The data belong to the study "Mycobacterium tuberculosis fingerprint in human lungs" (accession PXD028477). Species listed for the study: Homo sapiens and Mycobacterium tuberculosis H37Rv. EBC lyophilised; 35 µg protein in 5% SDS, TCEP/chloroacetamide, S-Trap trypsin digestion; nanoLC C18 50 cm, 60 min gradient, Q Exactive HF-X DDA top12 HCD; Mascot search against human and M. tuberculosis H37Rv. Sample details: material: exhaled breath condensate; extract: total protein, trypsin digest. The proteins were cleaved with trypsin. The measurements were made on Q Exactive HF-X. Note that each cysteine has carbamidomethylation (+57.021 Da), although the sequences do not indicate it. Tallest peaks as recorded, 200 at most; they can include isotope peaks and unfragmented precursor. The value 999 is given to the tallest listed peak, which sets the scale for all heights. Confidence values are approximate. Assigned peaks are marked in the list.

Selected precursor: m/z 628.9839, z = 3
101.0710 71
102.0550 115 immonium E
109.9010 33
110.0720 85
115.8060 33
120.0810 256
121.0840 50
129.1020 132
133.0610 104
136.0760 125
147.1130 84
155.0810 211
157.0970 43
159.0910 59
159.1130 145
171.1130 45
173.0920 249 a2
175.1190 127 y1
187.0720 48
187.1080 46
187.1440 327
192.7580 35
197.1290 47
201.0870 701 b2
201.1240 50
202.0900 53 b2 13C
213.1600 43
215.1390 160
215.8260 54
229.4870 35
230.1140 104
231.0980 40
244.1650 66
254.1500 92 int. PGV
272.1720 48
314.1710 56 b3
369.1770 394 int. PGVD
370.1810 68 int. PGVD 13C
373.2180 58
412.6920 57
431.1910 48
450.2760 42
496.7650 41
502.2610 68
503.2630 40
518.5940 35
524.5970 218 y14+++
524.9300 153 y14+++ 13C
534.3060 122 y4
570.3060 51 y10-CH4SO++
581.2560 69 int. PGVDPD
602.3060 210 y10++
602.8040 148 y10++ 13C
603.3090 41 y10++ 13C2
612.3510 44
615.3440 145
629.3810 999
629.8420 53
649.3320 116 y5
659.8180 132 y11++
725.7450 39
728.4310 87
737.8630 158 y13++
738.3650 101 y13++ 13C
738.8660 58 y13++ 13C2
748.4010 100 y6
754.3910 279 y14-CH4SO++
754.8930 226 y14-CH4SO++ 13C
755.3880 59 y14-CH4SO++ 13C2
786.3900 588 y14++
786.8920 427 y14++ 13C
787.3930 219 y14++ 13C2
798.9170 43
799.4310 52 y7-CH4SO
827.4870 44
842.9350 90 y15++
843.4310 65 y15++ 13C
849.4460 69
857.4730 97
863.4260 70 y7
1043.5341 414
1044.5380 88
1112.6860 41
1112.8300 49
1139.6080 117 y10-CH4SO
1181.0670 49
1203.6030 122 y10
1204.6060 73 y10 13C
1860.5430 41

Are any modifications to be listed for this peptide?
Yes, the following: oxidation on M15.

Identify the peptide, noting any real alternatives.
AELPGVDPDKDVDIM[+15.9949]VR
ID confidence: 0.99
Probably co-isolated: TLGEELLEPTR (2+, m/z 629.34): 215.1390 = b2, 373.2180 = y3, 502.2610 = y4, 615.3440 = y5, 728.4310 = y6, 857.4730 = y7, 1043.5341 = y9